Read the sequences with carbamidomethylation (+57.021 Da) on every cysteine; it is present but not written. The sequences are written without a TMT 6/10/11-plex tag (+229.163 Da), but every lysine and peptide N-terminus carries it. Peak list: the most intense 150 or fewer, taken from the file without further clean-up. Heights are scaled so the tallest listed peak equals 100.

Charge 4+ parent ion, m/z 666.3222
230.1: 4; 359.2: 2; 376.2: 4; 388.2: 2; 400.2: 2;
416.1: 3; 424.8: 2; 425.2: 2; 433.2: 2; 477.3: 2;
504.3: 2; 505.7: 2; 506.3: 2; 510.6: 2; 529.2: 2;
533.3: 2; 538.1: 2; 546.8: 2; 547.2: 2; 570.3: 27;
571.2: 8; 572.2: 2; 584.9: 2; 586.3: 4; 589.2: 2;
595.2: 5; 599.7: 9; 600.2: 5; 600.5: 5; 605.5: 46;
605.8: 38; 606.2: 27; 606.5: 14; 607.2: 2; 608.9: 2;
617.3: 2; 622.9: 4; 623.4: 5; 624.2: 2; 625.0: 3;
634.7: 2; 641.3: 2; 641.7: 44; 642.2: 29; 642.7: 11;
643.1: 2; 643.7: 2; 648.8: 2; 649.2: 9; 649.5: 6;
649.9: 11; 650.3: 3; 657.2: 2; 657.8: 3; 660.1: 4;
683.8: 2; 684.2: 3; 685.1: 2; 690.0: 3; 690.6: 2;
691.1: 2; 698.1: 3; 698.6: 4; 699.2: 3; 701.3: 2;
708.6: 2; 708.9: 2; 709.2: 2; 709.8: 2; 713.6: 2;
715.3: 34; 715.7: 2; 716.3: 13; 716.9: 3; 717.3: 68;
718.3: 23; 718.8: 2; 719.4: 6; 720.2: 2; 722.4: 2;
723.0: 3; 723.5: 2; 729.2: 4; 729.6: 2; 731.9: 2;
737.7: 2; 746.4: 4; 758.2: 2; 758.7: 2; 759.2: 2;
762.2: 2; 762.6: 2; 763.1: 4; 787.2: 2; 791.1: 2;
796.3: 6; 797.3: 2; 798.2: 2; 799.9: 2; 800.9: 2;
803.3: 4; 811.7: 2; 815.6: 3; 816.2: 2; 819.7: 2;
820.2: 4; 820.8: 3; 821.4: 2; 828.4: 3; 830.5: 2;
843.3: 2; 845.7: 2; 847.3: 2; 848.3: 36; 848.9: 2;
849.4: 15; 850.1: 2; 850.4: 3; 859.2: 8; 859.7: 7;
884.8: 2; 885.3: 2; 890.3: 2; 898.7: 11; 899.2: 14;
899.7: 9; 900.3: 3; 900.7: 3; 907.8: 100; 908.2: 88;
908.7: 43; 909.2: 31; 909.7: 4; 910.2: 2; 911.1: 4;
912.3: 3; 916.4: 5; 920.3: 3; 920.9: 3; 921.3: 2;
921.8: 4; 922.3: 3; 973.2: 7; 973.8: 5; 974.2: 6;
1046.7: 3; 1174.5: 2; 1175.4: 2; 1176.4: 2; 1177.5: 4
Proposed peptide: LGGIFMPSDGHCHLDSNGLYSR
Probability: 99%
Molecular formula: C112[13C]4H177N32[15N]O35S2 | Explained intensity: 32% | Bond coverage: 7 of 21 | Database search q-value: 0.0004 | Observed mass: 2661.260 Da | Residues whose order the peaks leave open: L1-I4, P7-D15, G18-L19, Y20-R22
What each peak is: 907.8 y16^2, 717.3 b5, 605.5 y16^3, 848.3 b6, 570.3 b4, 718.3 b5 iso1, 898.7 y16-H2O^2, 649.2 y17^3, 599.7 y16-H2O^3, 571.2 b4 iso1, 796.3 y7, 595.2 y5, 425.2 y3, 797.3 y7 iso1, 709.2 y6

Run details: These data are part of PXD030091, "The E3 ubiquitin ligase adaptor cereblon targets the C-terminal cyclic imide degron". The study's record names Homo sapiens and Bos taurus. S-trap cleanup and on-trap trypsin digestion (47 °C, 1 h); TMT isobaric labelling quenched with Tris; high-pH reversed-phase fractionation quenched with formic acid; LC-MS/MS on Orbitrap Fusion Lumos. Recorded for this sample: strain: MM.1S; material: cells. Enzyme: trypsin. Precursors were fragmented using CID; instrument: Orbitrap Fusion Lumos. MS2 resolution: low (0.5 m/z tolerance).